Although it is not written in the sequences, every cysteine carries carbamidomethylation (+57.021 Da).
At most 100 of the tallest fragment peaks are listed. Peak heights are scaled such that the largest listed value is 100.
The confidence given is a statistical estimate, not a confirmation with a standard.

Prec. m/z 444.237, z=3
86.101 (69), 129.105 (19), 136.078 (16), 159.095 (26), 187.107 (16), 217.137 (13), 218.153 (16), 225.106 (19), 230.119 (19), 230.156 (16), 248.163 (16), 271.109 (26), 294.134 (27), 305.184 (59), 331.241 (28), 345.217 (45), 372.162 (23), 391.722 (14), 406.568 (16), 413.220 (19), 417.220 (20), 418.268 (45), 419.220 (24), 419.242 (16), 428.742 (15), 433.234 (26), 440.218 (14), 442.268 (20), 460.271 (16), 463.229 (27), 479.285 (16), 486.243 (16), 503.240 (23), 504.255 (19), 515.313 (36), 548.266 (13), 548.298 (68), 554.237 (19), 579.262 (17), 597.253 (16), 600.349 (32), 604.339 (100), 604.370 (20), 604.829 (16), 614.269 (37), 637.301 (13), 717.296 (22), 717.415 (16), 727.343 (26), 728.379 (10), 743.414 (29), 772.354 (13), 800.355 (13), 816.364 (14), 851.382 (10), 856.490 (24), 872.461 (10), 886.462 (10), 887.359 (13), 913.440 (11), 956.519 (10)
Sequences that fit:
* LEQDQLWIGTK | 0.98
PTMs: none; Elemental formula: C60H95N15O19; Calculated mass: 1329.6929 Da; Intensity explained: 21%; Bond coverage: 5 of 10; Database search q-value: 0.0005; Species: Homo sapiens; Observed mass: 1329.689 Da
Marked peaks: 248.163 y2+, 305.184 y3+, 418.268 y4+, 597.253 b5-NH3+, 604.339 y5+, 614.269 b5+, 717.415 y6+, 913.440 b7+

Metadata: The sample was obtained from Homo sapiens. Recorded for this sample: strain: induced pluripotent stem cell line 606A1, passage 46; material: cell lysate. The peptides result from digestion with trypsin. Note that the instrument was TripleTOF 5600.